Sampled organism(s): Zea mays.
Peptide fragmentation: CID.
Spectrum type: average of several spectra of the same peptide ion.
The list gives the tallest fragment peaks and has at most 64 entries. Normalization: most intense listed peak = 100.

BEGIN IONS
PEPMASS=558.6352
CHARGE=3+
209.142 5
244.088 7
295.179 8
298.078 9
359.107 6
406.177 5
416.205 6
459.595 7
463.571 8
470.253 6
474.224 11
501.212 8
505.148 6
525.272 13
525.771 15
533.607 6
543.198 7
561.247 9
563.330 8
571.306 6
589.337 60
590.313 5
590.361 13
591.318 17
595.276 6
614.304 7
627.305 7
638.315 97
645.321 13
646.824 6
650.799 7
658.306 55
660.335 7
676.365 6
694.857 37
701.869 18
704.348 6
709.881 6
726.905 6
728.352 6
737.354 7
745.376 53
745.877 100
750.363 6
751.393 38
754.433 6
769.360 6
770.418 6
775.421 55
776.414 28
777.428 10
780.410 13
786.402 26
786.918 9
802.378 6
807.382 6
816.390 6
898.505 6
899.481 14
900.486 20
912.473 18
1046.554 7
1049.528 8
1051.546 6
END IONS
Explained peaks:
638.315,y10++
589.337,y5
775.421,y6
751.393,y12++
694.857,y11++
776.414,y6 iso1
912.473,y7
525.771,y8++ iso1
525.272,y8++
777.428,y6 iso2
786.918,y13++
463.571,y11+++
501.212,PEHH internal
1049.528,y8
Ranking:
1. TALLPEHHWPIGFR, probability 0.99
PTMs: none
Calculated mass: 1672.8838 Da
Intensity explained: 40%